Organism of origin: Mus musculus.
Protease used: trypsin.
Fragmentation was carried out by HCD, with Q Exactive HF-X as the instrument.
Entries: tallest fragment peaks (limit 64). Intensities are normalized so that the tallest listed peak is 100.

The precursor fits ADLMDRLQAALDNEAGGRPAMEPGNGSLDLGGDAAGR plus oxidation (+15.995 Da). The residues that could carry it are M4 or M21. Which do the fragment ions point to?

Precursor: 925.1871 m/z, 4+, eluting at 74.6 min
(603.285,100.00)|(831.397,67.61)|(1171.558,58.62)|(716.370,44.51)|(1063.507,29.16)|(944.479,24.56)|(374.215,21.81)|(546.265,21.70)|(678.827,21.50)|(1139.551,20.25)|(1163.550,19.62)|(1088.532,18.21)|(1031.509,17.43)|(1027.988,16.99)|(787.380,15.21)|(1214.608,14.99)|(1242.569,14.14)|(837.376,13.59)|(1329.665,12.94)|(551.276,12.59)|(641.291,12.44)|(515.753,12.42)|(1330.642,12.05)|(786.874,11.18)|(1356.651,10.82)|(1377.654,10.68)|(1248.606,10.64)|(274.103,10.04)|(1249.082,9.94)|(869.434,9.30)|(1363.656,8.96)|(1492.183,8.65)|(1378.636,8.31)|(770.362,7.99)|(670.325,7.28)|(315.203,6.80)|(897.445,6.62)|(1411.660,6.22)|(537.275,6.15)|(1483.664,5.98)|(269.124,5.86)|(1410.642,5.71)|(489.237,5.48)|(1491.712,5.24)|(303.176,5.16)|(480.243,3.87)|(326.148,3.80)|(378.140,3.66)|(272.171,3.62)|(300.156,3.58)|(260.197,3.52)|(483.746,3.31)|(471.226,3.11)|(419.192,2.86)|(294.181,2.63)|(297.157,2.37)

site: M4 | peptide: ADLM(+15.99)DRLQAALDNEAGGRPAMEPGNGSLDLGGDAAGR. Placement on M4 fits y22 2+ at 1027.988, y23 2+ at 1063.507 and b11 at 1214.608; placement on M21 does not.

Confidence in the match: 99%
Fragment ions: 603.285 (y7), 831.397 (b7), 1171.558 (b22 2+), 716.370 (y8), 1063.507 (y23 2+), 944.479 (y10), 374.215 (y4), 546.265 (y6), 678.827 (y15 2+), 1088.532 (y12), 1031.509 (y11), 1027.988 (y22 2+), 787.380 (b14 2+ 13C), 1214.608 (b11), 1242.569 (y26 2+), 1329.665 (b12), 551.276 (b10 2+), 515.753 (b9 2+), 786.874 (b14 2+), 1356.651 (y15), 1377.654 (b27 2+), 1248.606 (b24 2+), 670.325 (y15-NH3 2+), 269.124 (int. PGN), 489.237 (y5), 1491.712 (b29 2+), 303.176 (y3), 480.243 (b8 2+), 326.148 (int. PGNG), 300.156 (b3), 471.226 (y5-H2O)